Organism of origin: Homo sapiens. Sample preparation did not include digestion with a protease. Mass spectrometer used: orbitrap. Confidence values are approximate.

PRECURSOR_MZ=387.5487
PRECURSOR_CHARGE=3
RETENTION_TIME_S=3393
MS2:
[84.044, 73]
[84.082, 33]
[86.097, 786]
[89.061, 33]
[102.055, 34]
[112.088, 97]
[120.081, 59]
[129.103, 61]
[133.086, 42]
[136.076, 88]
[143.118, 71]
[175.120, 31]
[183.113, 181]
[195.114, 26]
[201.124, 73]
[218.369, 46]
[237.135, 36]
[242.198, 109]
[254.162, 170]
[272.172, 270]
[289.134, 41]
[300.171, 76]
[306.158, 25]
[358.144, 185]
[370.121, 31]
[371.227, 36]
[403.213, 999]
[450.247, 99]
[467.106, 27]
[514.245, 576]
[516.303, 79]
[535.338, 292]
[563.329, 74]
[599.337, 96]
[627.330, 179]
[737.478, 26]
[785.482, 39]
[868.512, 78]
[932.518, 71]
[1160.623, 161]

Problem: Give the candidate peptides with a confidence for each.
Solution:
#1 EVM(ox)RILPRM - secure

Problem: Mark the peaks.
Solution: imm. E-H2O (84.044) | imm. L/I (86.097) | a1 (102.055) | imm. R-NH3 (112.088) | a2 (201.124) | int. PR (254.162) | y2-NH3 (289.134) | y2 (306.158) | b3-H2O (358.144) | y3 (403.213) | b4-H2O (514.245) | y4 (516.303) | b5-H2O (627.330) | y6 (785.482) | y7 (932.518) | parent (1160.623)

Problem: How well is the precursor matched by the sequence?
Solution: Theory gives m/z 387.5475; the error is then +3.2 ppm.

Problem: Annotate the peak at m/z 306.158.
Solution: The ion y2 gives the peak at m/z 306.158; it corresponds to the last 2 residues (RM), charge 1+.

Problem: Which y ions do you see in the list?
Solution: y2, y3, y4, y6 and y7.